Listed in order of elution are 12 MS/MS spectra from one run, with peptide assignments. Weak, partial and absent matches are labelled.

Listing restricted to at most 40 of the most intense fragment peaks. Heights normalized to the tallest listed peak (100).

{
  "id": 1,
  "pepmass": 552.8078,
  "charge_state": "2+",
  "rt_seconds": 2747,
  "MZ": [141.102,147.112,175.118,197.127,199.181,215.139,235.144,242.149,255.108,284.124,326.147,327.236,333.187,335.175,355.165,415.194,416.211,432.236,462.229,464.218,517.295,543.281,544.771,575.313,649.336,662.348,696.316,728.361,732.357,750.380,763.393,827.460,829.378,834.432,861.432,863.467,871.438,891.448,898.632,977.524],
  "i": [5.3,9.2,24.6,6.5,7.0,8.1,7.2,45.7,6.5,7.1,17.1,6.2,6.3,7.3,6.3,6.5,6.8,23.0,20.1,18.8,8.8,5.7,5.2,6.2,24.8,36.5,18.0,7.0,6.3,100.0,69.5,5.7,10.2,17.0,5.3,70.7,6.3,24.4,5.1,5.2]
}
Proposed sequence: AGLITK(cam)EGMK
Match confidence: 75%
Measured neutral mass: 1103.601 Da
Identified fragments: y1 at 147.112, internal IT-18 at 197.127, internal IT at 215.139, b3 at 242.149, y3 at 335.175, internal TK(cam)E at 416.211, y7^2 at 432.236, y4 at 464.218, y9^2 at 517.295, y5 at 649.336, y6 at 750.380, b8 at 827.460, y7 at 863.467

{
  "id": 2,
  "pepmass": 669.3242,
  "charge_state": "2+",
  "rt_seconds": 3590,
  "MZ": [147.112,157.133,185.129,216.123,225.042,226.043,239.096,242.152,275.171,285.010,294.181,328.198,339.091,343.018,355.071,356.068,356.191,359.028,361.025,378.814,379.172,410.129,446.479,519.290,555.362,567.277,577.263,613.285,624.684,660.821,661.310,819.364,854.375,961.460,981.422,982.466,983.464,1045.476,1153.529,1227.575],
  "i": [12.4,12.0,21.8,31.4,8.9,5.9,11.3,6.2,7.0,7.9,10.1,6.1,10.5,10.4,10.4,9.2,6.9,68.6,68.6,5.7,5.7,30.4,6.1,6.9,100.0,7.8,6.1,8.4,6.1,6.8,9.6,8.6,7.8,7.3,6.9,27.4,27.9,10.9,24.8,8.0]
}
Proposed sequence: LAGNPSQEPQFK with a sodium ion in place of a proton (+21.982 Da); the site is not settled
Match confidence: 90%
Measured neutral mass: 1336.634 Da
Identified fragments: y1 at 147.112, a2 at 157.133, b2 at 185.129, b3 at 242.152, y2 at 294.181, a4 at 328.198, b4 at 356.191, y4 at 519.290, y10^2 at 577.263, prec-17^2 at 660.821, b8 at 819.364, y8 at 982.466, y8+i at 983.464, y10 at 1153.529

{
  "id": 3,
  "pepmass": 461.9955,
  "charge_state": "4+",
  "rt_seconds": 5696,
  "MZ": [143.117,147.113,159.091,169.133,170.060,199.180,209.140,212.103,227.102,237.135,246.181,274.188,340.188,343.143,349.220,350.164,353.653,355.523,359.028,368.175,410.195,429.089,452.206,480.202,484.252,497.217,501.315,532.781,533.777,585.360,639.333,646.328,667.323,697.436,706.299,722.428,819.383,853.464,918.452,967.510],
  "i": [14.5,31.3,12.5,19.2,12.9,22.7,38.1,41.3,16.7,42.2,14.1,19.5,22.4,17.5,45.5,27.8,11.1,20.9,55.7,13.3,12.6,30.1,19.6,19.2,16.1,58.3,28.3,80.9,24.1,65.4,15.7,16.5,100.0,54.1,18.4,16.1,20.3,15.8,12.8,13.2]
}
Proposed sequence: HVMELGIPNMHPELVK via the M+1 peak
Match confidence: 99%
Calculated monoisotopic mass: 1842.9484 Da; Matched intensity: 59%; Bond coverage: 10 of 15; Measured neutral mass: 1843.953 Da (M+1 peak)
Identified fragments: y1 at 147.113, a2 at 209.140, internal PN at 212.103, internal PE at 227.102, b2 at 237.135, y2 at 246.181, internal PEL at 340.188, internal PNM at 343.143, b3-18 at 350.164, y9^3 at 355.523, b3 at 368.175, internal PNMH at 480.202, y8^2 at 484.252, b4 at 497.217, y9^2 at 532.781, y5 at 585.360, b6 at 667.323, internal PNMHPE at 706.299, y7 at 853.464, y8 at 967.510

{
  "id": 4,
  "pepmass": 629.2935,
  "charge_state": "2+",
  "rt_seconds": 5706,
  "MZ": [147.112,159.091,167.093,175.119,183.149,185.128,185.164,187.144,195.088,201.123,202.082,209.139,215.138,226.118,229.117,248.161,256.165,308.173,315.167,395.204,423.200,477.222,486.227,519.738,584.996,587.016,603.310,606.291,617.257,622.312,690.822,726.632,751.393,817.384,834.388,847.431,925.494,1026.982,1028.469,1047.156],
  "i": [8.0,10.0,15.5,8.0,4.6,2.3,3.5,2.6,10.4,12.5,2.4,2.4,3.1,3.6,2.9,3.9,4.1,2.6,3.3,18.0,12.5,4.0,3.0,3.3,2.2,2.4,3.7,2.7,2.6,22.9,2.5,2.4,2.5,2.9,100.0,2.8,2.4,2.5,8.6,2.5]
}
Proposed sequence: DLGHPDFNWR via the M+1 peak
Match confidence: 98%
Calculated monoisotopic mass: 1255.5734 Da; Matched intensity: 74%; Bond coverage: 5 of 9; Measured neutral mass: 1256.572 Da (M+1 peak)
Identified fragments: imm W at 159.091, internal GH-28 at 167.093, y1 at 175.119, internal GH at 195.088, a2 at 201.123, b2 at 229.117, internal LGH at 308.173, a4 at 395.204, b4 at 423.200, y7-18^2 at 477.222, y7^2 at 486.227, y4 at 622.312, y6 at 834.388, y8 at 1028.469

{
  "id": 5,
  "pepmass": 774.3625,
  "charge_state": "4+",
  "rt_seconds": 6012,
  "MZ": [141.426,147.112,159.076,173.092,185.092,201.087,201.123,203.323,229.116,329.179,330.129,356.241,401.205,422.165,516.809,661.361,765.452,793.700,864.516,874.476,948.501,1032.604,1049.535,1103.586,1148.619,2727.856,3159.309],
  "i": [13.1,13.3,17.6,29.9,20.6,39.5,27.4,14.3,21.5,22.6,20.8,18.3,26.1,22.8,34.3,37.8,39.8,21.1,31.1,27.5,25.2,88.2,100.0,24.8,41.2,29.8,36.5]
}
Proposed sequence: EAIN(deam)GNYYSNHYTTESTDPAVTEFIKK via the M+1 peak
Match confidence: 45%
Also possible: EAINGN(deam)YYSNHYTTESTDPAVTEFIKK via the M+1 peak (5%); EAINGNYYSN(deam)HYTTESTDPAVTEFIKK via the M+1 peak (5%)
Measured neutral mass: 3093.421 Da (M+1 peak)
Identified fragments, taking the likeliest candidate: y1 at 147.112, a2 at 173.092, b2 at 201.087, internal AVTE at 401.205, y9^2 at 516.809, y6 at 765.452, y7 at 864.516, y9 at 1032.604

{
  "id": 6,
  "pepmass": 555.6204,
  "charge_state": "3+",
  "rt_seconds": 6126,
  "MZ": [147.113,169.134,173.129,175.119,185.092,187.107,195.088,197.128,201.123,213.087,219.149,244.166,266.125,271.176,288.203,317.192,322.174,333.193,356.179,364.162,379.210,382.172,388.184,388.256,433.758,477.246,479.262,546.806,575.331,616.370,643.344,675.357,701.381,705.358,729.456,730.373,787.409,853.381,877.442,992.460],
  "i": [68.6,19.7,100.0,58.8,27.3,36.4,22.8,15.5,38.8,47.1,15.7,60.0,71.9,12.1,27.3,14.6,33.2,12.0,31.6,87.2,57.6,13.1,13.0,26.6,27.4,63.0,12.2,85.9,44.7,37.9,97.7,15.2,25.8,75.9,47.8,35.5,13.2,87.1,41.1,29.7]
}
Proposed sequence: GHALPVPDFSPEEIR via the M+1 peak
Match confidence: 99%
Calculated monoisotopic mass: 1662.8366 Da; Matched intensity: 33%; Bond coverage: 10 of 14; Measured neutral mass: 1663.839 Da (M+1 peak)
Identified fragments: y1 at 175.119, b2 at 195.088, b3 at 266.125, y2-17 at 271.176, y2 at 288.203, y5^2 at 322.174, b4 at 379.210, b6 at 575.331, y5 at 643.344, y6 at 730.373, b8 at 787.409, y7 at 877.442, y8 at 992.460

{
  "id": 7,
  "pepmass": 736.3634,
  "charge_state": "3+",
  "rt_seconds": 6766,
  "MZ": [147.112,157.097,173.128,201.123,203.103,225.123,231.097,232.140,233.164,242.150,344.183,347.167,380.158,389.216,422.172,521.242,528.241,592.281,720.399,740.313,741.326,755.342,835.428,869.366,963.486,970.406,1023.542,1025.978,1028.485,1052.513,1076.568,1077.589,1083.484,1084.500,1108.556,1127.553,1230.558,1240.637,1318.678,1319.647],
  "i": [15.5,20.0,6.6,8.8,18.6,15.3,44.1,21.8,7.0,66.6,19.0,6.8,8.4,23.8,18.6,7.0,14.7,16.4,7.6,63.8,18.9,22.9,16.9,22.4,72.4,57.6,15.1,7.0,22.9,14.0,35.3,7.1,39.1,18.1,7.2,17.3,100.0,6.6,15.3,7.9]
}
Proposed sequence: GVTSILVTHDMPTVYAVC(cam)DK via the M+1 peak
Match confidence: 90%
Calculated monoisotopic mass: 2205.0810 Da; Matched intensity: 14%; Bond coverage: 8 of 19; Measured neutral mass: 2206.068 Da (M+1 peak)
Identified fragments: y1 at 147.112, b2 at 157.097, y3 at 422.172, y4 at 521.242, y5 at 592.281, y6 at 755.342, b10 at 1023.542, y9 at 1052.513

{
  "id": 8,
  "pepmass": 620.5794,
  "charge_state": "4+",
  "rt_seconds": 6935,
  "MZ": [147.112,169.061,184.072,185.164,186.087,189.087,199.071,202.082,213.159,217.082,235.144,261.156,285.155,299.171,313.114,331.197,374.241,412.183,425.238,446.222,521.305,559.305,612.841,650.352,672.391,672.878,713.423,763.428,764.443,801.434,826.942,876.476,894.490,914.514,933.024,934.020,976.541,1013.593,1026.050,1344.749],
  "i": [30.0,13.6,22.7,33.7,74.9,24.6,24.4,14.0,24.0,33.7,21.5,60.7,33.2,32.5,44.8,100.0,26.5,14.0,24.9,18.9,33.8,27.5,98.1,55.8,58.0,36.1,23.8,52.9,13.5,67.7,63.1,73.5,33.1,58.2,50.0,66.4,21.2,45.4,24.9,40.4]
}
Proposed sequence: GGSEVGQLVGNHPK(cam)DAILEFLNK
Match confidence: 70%
Measured neutral mass: 2478.288 Da
Identified fragments: y1 at 147.112, b3-18 at 184.072, b3 at 202.082, y2 at 261.156, internal VGQ at 285.155, internal GQL at 299.171, b4-18 at 313.114, y3 at 374.241, b5-18 at 412.183, y4 at 521.305, y5 at 650.352, y11^2 at 672.878, y6 at 763.428, y14^2 at 826.942, y15^2 at 876.476, y16^2 at 933.024, y11 at 1344.749

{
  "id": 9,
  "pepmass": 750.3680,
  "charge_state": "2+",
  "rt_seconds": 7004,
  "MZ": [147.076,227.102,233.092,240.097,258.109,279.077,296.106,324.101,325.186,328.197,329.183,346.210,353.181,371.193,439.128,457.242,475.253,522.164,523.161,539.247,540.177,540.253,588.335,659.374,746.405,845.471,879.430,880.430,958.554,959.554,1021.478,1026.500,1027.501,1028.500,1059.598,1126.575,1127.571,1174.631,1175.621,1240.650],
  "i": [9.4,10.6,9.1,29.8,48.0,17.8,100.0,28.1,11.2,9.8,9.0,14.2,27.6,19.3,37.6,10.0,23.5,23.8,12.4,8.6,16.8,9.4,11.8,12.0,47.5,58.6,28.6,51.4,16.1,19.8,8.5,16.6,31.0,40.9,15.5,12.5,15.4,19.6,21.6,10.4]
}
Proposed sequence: C(cam)YDTIVSAIEQAK via the M+2 peak
Match confidence: 99%
Calculated monoisotopic mass: 1496.7181 Da; Matched intensity: 65%; Bond coverage: 9 of 12; Measured neutral mass: 1498.721 Da (M+2 peak)
Identified fragments: internal EQ-18 at 240.097, internal EQ at 258.109, a2 at 296.106, b2 at 324.101, y3-18 at 328.197, y3-17 at 329.183, y3 at 346.210, internal IEQ-18 at 353.181, internal IEQ at 371.193, b3 at 439.128, y4-18 at 457.242, y4 at 475.253, b4-18 at 522.164, b4 at 540.177, y5 at 588.335, y6 at 659.374, y7 at 746.405, y8 at 845.471, y9 at 958.554, y9+i at 959.554, y10 at 1059.598, y11 at 1174.631

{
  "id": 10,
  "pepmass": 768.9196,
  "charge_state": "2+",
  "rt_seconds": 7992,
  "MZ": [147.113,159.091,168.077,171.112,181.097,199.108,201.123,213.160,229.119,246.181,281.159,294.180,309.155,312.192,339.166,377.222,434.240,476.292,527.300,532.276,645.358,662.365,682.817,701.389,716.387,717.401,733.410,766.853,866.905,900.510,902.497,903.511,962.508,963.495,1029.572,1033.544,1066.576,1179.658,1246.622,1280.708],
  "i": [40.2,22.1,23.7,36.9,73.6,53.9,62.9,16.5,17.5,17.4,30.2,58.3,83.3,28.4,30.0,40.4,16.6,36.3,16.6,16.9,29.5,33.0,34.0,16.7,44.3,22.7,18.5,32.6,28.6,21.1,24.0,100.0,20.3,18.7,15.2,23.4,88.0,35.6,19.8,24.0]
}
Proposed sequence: SAPTLYGLAWVMVK via the M+1 peak
Match confidence: 99%
Calculated monoisotopic mass: 1534.8218 Da; Matched intensity: 48%; Bond coverage: 10 of 13; Measured neutral mass: 1535.825 Da (M+1 peak)
Identified fragments: y1 at 147.113, imm W at 159.091, y2 at 246.181, internal PTL-18 at 294.180, internal PTL at 312.192, b4-18 at 339.166, y3 at 377.222, y4 at 476.292, internal PTLYG at 532.276, internal PTLYGL at 645.358, y5 at 662.365, y6-17 at 716.387, y6 at 733.410, y8 at 903.511, y9 at 1066.576, y10 at 1179.658, y11 at 1280.708

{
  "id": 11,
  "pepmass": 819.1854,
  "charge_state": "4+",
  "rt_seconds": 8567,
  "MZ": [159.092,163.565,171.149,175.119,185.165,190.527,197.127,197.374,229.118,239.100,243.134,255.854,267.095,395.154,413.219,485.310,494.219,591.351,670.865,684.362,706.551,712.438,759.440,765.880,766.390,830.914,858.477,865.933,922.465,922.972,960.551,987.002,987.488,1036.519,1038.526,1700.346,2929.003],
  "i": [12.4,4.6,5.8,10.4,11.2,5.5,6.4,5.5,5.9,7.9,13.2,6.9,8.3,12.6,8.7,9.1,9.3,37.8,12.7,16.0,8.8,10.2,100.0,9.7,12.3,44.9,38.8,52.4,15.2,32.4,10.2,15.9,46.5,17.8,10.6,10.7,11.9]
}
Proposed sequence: KPLGNPHFDVVYYEALEVIESLPAPFLSK via the M+1 peak
Match confidence: 90%
Calculated monoisotopic mass: 3271.7169 Da; Matched intensity: 49%; Bond coverage: 8 of 28; Measured neutral mass: 3272.712 Da (M+1 peak)
Identified fragments: internal EV at 229.118, internal LE at 243.134, internal PAPF at 413.219, y5 at 591.351, b12^2 at 684.362, y7 at 759.440, b13^2 at 765.880, b15^2 at 865.933, b16^2 at 922.465, b16^2+i at 922.972, b17^2 at 987.002, b18^2 at 1036.519

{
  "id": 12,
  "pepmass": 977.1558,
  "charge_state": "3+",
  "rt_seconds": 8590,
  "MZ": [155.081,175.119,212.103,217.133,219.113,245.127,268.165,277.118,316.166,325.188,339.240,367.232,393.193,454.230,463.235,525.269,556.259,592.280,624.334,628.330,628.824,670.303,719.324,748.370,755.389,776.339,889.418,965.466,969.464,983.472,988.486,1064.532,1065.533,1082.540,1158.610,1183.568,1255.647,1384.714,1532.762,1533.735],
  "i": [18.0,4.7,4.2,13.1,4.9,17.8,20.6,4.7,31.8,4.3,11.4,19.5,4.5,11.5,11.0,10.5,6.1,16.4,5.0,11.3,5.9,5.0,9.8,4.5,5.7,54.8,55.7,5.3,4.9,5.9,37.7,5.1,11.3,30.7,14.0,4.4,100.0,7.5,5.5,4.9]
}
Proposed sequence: LTDEPNLEAVPFAFEPGLVIGYYSMR via the M+1 peak
Match confidence: 99%
Calculated monoisotopic mass: 2927.4415 Da; Matched intensity: 92%; Bond coverage: 13 of 25; Measured neutral mass: 2928.446 Da (M+1 peak)
Identified fragments: internal PG at 155.081, y1 at 175.119, internal PN at 212.103, internal PF-28 at 217.133, internal FA at 219.113, internal PF at 245.127, internal AVP at 268.165, internal FE at 277.118, internal PFA at 316.166, internal PNL at 325.188, internal PGLV at 367.232, y3 at 393.193, internal EPNL at 454.230, internal PFAF at 463.235, internal PNLEA at 525.269, b5 at 556.259, internal PFAFE at 592.280, internal PNLEAV at 624.334, y11^2 at 628.330, b6 at 670.303, y5 at 719.324, y6 at 776.339, y7 at 889.418, b9-18 at 965.466, b9 at 983.472, y8 at 988.486, b10-18 at 1064.532, b10-18+i at 1065.533, b10 at 1082.540, y10 at 1158.610, y11 at 1255.647, y12 at 1384.714

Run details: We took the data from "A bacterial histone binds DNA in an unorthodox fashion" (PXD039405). Whole cell extracts or sucrose-gradient fractions digested with LysC/trypsin (iST PreOmics kit); nano-LC C18 with DMSO/formic acid gradients; data-dependent positive mode on Q Exactive (HCD) or LTQ Orbitrap Velos (CID); MaxQuant label-free quantification. Recorded for this sample: organism: Bdellovibrio bacteriovorus; material: cells; extract: whole cell extract; method: Q Exactive, HCD, 120 min gradient. Cleaved with trypsin. Note that fragmentation was by HCD.